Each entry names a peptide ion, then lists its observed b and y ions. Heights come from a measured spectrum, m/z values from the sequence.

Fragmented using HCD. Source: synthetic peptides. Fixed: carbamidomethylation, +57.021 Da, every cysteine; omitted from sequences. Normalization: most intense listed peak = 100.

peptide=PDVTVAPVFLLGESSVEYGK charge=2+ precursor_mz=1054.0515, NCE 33
(1524.794,100) (y14)
(413.203,83) (b4)
(955.437,75) (y9)
(312.155,70) (b3)
(583.309,64) (b6)
(213.087,48) (b2)
(1595.832,45) (y15)
(1068.521,37) (y10)
(769.373,36) (y7)
(367.198,30) (y3)
(512.271,27) (b5)
(1328.673,24) (y12)
(496.240,21) (y4)
(1181.605,19) (y11)
(682.341,19) (y6)
(898.415,14) (y8)
(1694.900,12) (y16)
(204.134,9) (y2)

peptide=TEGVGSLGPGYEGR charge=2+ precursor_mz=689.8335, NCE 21
(735.342,100) (y7)
(678.321,68) (y6)
(992.480,66) (y10)
(574.788,50) (y12++)
(387.187,37) (b4)
(644.325,29) (b7)
(231.098,29) (b2)
(288.119,27) (b3)
(848.426,26) (y8)
(855.421,21) (b10)
(935.458,19) (y9)
(1148.569,18) (y12)
(701.346,17) (b8)
(232.140,13) (y2)
(444.209,12) (b5)
(175.119,11) (y1)
(581.268,9) (y5)
(639.310,8) (y13++)
(531.241,8) (b6)
(361.183,7) (y3)

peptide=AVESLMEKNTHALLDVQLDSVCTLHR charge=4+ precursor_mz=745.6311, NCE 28
(827.418,100) (y21+++)
(686.340,92) (y5)
(826.919,89) (b15++)
(940.483,60) (b17++)
(987.468,59) (y8)
(703.361,57) (b19+++)
(171.113,48) (b2)
(876.453,44) (b16++)
(937.137,40) (y24+++)
(872.441,39) (y7)
(175.119,31) (y1)
(436.724,30) (y7++)
(1100.552,29) (y9)
(526.310,25) (y4)
(785.409,25) (y6)
(894.123,24) (y23+++)
(312.178,24) (y2)
(656.322,23) (b12++)
(740.723,22) (y19+++)
(870.459,22) (y15++)
(343.674,20) (y5++)
(1054.538,20) (b19++)
(778.398,19) (y13++)
(620.803,19) (b11++)
(494.237,17) (y8++)
(550.779,16) (y9++)
(783.737,16) (y20+++)
(300.155,16) (b3)
(834.941,15) (y14++)
(865.112,14) (y22+++)
(712.864,14) (b13++)
(664.343,13) (y11++)
(721.856,13) (y12++)
(1228.610,13) (y10)
(626.328,12) (y16+++)
(425.262,10) (y3)
(387.187,10) (b4)
(614.809,10) (y10++)
(627.324,9) (b17+++)
(500.271,9) (b5)
(769.406,9) (b14++)
(660.011,8) (y17+++)
(765.395,7) (b21+++)
(665.019,7) (b18+++)
(393.208,5) (y6++)

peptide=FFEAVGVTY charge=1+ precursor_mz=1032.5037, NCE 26
(651.314,100) (b6)
(495.224,99) (b4)
(750.382,54) (b7)
(594.292,47) (b5)
(424.187,40) (b3)
(295.144,26) (b2)
(538.287,21) (y5)
(283.129,19) (y2)
(851.430,15) (b8)
(609.324,9) (y6)
(439.219,4) (y4)
(738.367,3) (y7)
(382.197,2) (y3)
(182.081,1) (y1)
(885.435,1) (y8)

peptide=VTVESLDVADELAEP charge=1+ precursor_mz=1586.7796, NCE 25
(1271.637,100) (b12)
(1158.552,97) (y11)
(744.377,82) (b7)
(843.446,67) (b8)
(1029.510,48) (b10)
(914.483,47) (b9)
(1342.674,36) (b13)
(1471.716,28) (b14)
(1071.520,18) (y10)